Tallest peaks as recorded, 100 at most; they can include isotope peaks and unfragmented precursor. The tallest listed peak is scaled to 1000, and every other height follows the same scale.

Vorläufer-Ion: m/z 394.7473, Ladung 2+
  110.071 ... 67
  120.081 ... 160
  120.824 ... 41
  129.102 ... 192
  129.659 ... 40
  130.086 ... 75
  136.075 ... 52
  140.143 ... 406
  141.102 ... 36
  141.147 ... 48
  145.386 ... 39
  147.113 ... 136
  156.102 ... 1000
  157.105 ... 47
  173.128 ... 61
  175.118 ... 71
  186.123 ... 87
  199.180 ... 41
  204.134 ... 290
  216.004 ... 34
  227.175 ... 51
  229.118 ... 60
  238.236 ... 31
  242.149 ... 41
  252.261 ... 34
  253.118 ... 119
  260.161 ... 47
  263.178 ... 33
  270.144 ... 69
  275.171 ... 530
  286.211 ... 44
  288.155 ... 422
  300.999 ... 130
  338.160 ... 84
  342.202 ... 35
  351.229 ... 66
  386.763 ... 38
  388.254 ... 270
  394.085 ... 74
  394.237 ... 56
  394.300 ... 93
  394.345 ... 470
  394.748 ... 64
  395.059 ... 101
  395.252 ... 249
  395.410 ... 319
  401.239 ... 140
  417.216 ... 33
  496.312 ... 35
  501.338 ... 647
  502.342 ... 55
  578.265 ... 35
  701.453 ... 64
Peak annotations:
* 147.113 = y1
* 204.134 = y2
* 275.171 = y3
* 388.254 = y4
* 501.338 = y5
* 701.453 = y6
* 351.229 = y6 2+
* 288.155 = b2
* 401.239 = b3
* 129.102 = y1-H2O
* 130.086 = y1-NH3
* 186.123 = y2-H2O
* 270.144 = b2-H2O
* 496.312 = b4-H2O
* 260.161 = a2
* 394.748 = parent 2+
* 199.180 = int(LI-CO)
* 227.175 = int(LI)
* 242.149 = int(IAG)
* 502.342 = y5 isotope
Top hit: SK(+72.02)LIAGK, probability 0.90
PTMs: lactylation on K2
Chemical formula: C35H65N9O11
Explained intensity: 45%
Bond coverage: 6 of 6
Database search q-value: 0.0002
Precursor neutral mass: 787.480 Da

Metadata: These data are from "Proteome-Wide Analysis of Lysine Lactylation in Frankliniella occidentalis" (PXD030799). organism=Frankliniella sp. BIOUG14947-G11. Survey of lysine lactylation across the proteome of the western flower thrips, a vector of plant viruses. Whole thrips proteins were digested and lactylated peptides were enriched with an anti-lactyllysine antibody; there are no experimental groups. Recorded for this sample: material: whole insect; extract: anti-lactyllysine immunoaffinity enrichment. Protein digestion was performed with trypsin. Fragmentation: HCD; instrument: Q Exactive HF.